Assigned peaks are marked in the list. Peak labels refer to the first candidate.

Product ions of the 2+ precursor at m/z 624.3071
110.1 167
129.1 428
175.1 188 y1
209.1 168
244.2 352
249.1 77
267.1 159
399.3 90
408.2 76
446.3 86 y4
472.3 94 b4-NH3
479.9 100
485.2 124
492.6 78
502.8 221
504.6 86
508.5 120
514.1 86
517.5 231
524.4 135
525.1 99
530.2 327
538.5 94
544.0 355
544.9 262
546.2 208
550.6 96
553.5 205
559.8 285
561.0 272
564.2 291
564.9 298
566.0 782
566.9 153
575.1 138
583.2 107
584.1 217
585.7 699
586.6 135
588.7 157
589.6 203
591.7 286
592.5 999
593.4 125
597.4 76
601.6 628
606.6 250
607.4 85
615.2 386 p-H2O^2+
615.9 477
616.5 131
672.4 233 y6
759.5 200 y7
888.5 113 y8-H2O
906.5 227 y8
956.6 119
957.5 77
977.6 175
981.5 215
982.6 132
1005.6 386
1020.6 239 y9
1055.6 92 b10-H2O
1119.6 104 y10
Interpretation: KVNM(ox)SPEAAER
Estimated probability: 0.99
Alternative assignments: none found
PTMs: oxidation on M4
Formula: C50H86N16O19S
Intensity explained: 14%
Cleavages seen: 7 of 10
From protein: Eukaryotic translation initiation factor 3 subunit E (TGME49_273520, A0A125YQR2)
Protein's organism: Toxoplasma gondii
Observed mass: 1246.600 Da

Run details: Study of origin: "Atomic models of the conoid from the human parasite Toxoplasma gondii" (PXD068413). Source species: Toxoplasma gondii. Protease for the digest: trypsin. Acquisition instrument: Orbitrap Eclipse. Fragment tolerance: 0.5 m/z.